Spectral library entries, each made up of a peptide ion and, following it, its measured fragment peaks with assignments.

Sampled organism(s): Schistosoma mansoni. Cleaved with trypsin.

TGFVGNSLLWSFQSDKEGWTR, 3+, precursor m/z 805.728
<peaks>
  2119.877 = 323
  1871.956 = 280
  1841.896 = 290
  1639.780 = 1570 "b15"
  1619.607 = 288
  1570.922 = 829
  1570.660 = 1935
  1526.700 = 8467 "y12"
  1340.623 = 10000 "y11"
  1255.604 = 309
  1253.587 = 3232 "y10"
  1106.523 = 2466 "y9"
  1089.498 = 414 "y9-NH3"
  1071.485 = 224
  1006.485 = 671
  978.465 = 3467 "y8"
  891.435 = 1005 "y7"
  858.477 = 214
  826.879 = 167
  825.389 = 265
  820.397 = 296 "y13++"
  776.404 = 3037
  764.362 = 267
  763.850 = 379 "y12++"
  701.361 = 246
  671.823 = 186
  654.325 = 396
  648.312 = 692 "y5"
  553.240 = 159
  519.267 = 1873 "y4"
  485.274 = 194
  468.246 = 351
  457.276 = 181
  405.214 = 205 "b4"
  403.176 = 181
  392.701 = 578
  392.668 = 255
  372.188 = 248 "GNSL internal"
  355.161 = 460
  354.179 = 622
  344.194 = 275
  327.168 = 476
  326.184 = 168
  315.166 = 258 "NSL internal"
  314.207 = 170 "SLL internal"
  309.155 = 183
  306.145 = 4373 "b3"
  303.504 = 242
  297.156 = 182 "NSL-H2O internal"
  296.197 = 178 "SLL-H2O internal"
  288.135 = 166 "b3-H2O"
  261.123 = 1070
  259.104 = 483 "GNS internal"
  249.124 = 214
  247.145 = 168 "FV internal"
  241.093 = 487 "GNS-H2O internal"
  219.149 = 1033 "FV-CO internal"
  207.113 = 212
  205.097 = 171 "GF internal"
  202.082 = 208 "NS internal"
  201.124 = 540 "SL internal"
  177.102 = 421 "GF-CO internal"
  175.119 = 558 "y1"
  173.128 = 224 "SL-CO internal"
</peaks>
Posterior probability: 99%